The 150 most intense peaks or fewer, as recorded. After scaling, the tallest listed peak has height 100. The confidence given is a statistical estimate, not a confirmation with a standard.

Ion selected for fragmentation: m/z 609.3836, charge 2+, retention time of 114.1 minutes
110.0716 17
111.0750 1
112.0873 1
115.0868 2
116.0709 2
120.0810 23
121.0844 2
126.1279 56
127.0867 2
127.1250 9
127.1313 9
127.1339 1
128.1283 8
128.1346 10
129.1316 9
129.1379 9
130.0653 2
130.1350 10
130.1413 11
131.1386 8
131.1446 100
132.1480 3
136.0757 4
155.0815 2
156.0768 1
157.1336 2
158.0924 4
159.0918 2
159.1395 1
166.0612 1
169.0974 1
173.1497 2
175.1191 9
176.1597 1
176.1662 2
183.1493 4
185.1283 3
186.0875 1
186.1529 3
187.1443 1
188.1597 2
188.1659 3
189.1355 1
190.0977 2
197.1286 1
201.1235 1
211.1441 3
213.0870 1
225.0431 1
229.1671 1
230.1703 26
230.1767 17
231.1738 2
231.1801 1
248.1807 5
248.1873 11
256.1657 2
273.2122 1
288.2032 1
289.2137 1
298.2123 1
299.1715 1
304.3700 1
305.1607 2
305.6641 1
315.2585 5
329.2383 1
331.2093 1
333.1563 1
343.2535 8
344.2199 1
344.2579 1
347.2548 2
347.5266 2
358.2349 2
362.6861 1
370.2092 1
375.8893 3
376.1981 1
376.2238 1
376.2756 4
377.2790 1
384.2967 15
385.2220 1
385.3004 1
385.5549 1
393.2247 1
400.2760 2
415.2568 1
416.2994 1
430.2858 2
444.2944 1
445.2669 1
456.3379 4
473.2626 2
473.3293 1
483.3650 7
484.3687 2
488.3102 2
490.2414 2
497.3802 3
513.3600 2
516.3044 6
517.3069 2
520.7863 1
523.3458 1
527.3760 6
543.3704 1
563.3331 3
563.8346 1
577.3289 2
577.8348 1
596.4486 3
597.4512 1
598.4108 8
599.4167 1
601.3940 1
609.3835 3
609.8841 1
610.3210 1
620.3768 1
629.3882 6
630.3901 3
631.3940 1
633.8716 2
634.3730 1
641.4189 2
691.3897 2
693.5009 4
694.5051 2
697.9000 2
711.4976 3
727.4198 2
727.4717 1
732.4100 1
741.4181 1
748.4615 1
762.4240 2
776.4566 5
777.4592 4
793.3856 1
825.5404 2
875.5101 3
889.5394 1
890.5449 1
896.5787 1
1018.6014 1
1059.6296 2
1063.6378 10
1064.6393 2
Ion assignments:
ion	m/z
imm. R-NH3	112.0873
imm. F	120.0810
imm. F iso1	121.0844
reporter	126.1279
reporter	127.1250
reporter	127.1313
reporter	127.1339
reporter	128.1283
reporter	128.1346
reporter	129.1316
reporter	129.1379
reporter	130.1350
reporter	130.1413
reporter	131.1386
reporter	131.1446
reporter iso1	132.1480
y1-NH3	158.0924
y1	175.1191
tag ion	230.1703
tag ion iso1	231.1738
internal LAA	256.1657
internal AIN	299.1715
y2-NH3	305.1607
a1	315.2585
internal NAF	333.1563
b1	343.2535
b1 iso1	344.2579
internal AAIN	370.2092
y3-NH3	376.1981
y3	393.2247
b2	456.3379
y4-NH3	490.2414
b3	527.3760
b4	598.4108
b4 iso1	599.4167
p^2+	609.3835
p^2+ iso1	609.8841
y6	691.3897
b5	711.4976
y7	762.4240
b6	825.5404
y8	875.5101
b7	896.5787
Top candidate: [TMT6plex]-LLAAINAFR 99%
Elemental formula: C54[13C]4H97N14[15N]O13
Theoretical neutral mass: 1216.7495 Da
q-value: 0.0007
From protein: Intermediate conductance calcium-activated potassium channel protein 4 (KCNN4, O15554)
Residues the ladder does not order: none

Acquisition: The specimen is from Homo sapiens. Proteins were subjected to digestion with trypsin. Spectra were recorded on Q Exactive HF using HCD fragmentation.